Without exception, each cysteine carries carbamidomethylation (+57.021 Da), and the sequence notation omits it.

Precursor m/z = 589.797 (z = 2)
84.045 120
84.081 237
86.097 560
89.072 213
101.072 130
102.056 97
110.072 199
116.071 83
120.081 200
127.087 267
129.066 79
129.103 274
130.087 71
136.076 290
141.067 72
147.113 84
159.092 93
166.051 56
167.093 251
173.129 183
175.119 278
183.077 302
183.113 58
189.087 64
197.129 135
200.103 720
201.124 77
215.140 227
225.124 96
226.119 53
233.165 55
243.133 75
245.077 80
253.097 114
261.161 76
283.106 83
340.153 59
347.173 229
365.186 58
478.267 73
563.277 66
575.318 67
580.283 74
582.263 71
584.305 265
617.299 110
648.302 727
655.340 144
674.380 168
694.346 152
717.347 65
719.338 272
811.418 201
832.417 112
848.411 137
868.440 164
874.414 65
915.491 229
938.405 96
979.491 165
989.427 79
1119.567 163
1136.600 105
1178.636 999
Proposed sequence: AQFLAPQEM[Oxidation]K (almost certain, 99%)
Mods: oxidation on M9 | Matched intensity: 44% | Bonds covered: 5 of 9 | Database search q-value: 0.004 | Stretches of unproven order: A1-Q2, P6-M9
Explained peaks: y1 147.113 | y5 648.302 | y6 719.338 | y7 832.417 | y8 979.491 | b2 200.103 | b3 347.173 | y1-H2O 129.103 | y1-NH3 130.087 | y5-CH4SO 584.305 | y6-CH4SO 655.340 | y8-CH4SO 915.491 | b2-NH3 183.077 | imm. E-H2O 84.045 | imm. K-NH3 84.081 | imm. L/I 86.097 | imm. Q 101.072 | imm. E 102.056 | imm. F 120.081

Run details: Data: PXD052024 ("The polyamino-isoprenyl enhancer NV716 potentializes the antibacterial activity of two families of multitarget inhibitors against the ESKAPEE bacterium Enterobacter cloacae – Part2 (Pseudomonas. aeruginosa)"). The analysed material came from Pseudomonas aeruginosa BWHPSA046. Lysate (1 mg/mL) incubated with CyC32yne 200 µM or DMSO overnight; click reaction with desthiobiotin-PEG3-azide; acetone precipitation; streptavidin enrichment; in-gel trypsin digestion; nanoLC-MS/MS on Q Exactive Plus (HCD). Enzyme: trypsin. Data were collected on Q Exactive Plus. Fragments with a clear isotope pattern were recalculated as singly charged ions.